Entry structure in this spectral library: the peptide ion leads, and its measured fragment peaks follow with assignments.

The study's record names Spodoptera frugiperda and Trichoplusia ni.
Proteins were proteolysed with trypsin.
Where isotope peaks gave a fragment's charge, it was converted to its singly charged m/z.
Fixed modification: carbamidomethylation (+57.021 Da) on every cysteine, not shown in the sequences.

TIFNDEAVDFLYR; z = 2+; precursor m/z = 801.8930
120.081: 37 F immonium
131.160: 3
136.885: 3
141.102: 15
169.097: 25
169.134: 4
175.119: 26 y1
183.149: 14
187.144: 100 a2
205.605: 4
206.204: 4
211.144: 9
215.139: 39 b2
230.077: 8 int ND
262.119: 7 int FN
335.845: 4
338.181: 5 y2
339.202: 30
377.147: 7 int FND
451.256: 6
598.341: 28 y4
668.401: 5
673.375: 5
679.858: 4
681.373: 5
698.380: 18
699.386: 51
713.364: 47 y5
732.434: 5
810.853: 4
812.432: 30 y6
813.450: 18
877.305: 4
882.498: 9
883.485: 84
996.591: 37
1012.512: 47 y8
1040.444: 10
1097.492: 5
1124.651: 23
1127.534: 61 y9
1129.556: 7
1149.484: 5
1238.723: 6
1241.579: 65 y10
1243.598: 7
1252.566: 5
1334.774: 23
1335.790: 77
1388.652: 90 y11
1390.646: 19
1434.854: 7
Estimated confidence: 0.99

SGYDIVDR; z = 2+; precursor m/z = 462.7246
120.081: 2
129.102: 4
136.076: 33 Y immonium
136.088: 1
145.061: 4 b2
147.112: 4
149.045: 4
167.056: 7
175.119: 10 y1
193.097: 3
201.123: 1
223.063: 2
234.145: 6
251.103: 1 int YD-CO
273.120: 1 y2-NH3
279.097: 4 int YD
283.111: 2
290.146: 3 y2
305.182: 2
308.124: 2 b3
336.120: 1 int GYD
341.019: 6
342.994: 1
359.028: 100
364.198: 4
389.215: 12 y3
423.151: 3 b4
429.088: 41
430.748: 3
445.121: 4
502.298: 21 y4
614.391: 3
617.325: 39 y5
780.390: 12 y6
837.418: 6 y7
1237.620: 2
Estimated confidence: 0.99